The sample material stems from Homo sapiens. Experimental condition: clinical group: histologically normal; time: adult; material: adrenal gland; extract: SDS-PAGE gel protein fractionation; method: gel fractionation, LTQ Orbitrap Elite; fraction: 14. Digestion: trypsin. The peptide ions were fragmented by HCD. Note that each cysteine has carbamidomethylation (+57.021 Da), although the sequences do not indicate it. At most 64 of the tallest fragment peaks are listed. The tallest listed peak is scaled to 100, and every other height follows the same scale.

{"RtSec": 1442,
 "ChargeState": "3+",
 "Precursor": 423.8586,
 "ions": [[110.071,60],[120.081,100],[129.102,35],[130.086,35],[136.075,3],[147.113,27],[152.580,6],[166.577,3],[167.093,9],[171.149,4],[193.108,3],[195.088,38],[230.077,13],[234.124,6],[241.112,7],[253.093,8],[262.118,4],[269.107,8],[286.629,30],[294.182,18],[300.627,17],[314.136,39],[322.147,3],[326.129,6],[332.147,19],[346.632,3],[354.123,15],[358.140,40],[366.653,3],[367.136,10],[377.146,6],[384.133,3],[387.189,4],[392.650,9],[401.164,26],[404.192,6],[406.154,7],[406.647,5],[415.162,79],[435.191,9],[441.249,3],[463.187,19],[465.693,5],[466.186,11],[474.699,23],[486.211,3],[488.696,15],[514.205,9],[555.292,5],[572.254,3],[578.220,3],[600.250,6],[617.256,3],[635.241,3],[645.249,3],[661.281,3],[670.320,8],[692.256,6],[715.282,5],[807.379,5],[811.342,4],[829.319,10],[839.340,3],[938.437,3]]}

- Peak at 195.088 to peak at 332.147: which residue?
  The gap comes to 137.059. The residue that fits is histidine (H), residue mass 137.059.

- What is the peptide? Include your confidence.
  HGHMHN[Deamidated]NFFK 98%

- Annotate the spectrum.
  {"y1 +K": 147.113, "y2 +F": 294.182, "y3 +F": 441.249, "y4 +N": 555.292, "y5 +N[Deamidated]": 670.320, "y6 +H": 807.379, "y6++": 404.192, "b2 +HG": 195.088, "b3 +H": 332.147, "b3++": 166.577, "b4 +M": 463.187, "b5 +H": 600.250, "b5++": 300.627, "b6++ +N[Deamidated]": 358.140, "b7 +N": 829.319, "b7++": 415.162, "b8++ +F": 488.696, "y1-H2O": 129.102, "y1-NH3": 130.086, "b3-H2O": 314.136, "b7-H2O++": 406.154, "b7-NH3++": 406.647, "a2": 167.093, "a4": 435.191, "a5": 572.254, "internal-N[Deamidated]N": 230.077, "internal-NF-CO": 234.124, "internal-HM-CO": 241.112, "internal-HN[Deamidated]": 253.093, "internal-NF": 262.118, "internal-HM": 269.107, "internal-GHM": 326.129, "internal-HN[Deamidated]N": 367.136, "internal-N[Deamidated]NF": 377.146, "internal-MHN[Deamidated]": 384.133, "internal-HN[Deamidated]NF": 514.205, "immonium H": 110.071, "immonium F": 120.081}

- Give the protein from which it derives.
  Steroid 17-alpha-hydroxylase/17,20 lyase (CYP17A1, P05093), residues 46 to 55.